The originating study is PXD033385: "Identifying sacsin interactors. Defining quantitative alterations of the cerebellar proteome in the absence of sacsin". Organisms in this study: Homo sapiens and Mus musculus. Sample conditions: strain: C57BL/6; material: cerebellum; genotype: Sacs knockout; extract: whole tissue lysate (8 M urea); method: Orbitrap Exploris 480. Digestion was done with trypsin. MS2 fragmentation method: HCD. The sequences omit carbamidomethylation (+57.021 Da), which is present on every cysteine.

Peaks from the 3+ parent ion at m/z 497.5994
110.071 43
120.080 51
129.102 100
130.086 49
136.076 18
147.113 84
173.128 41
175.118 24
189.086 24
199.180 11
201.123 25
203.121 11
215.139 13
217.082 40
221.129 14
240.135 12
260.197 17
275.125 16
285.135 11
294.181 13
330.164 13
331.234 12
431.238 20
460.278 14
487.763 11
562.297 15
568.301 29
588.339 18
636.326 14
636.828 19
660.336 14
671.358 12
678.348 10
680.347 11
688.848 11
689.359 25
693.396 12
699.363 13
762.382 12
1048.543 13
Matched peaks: y1+ +K 147.113, y2+ +L 260.197, y3+ +A 331.234, y4+ +E 460.278, y5+ +W[Dioxidation] 678.348, y8+ +NQK 1048.543, y11++ +SEL 689.359, b2+ +LS 201.123, b3+ +E 330.164, y1-H2O+ 129.102, y1-NH3+ 130.086, y5-H2O+ 660.336, y10-H2O++ 636.828, y11-H2O++ 680.347, a2+ 173.128
Hits:
* LSELNQKW[Dioxidation]EALK, probability 0.90
Modified residues: dioxidation on W8
Calculated monoisotopic mass: 1489.7777 Da
Mass error: -0.9 ppm
Bond coverage: 9 of 11
Protein match: Spectrin alpha chain, non-erythrocytic 1 (Sptan1, P16546)
Position in protein: 865-876
Organism: Mus musculus
Stretches of unproven order: N5-K7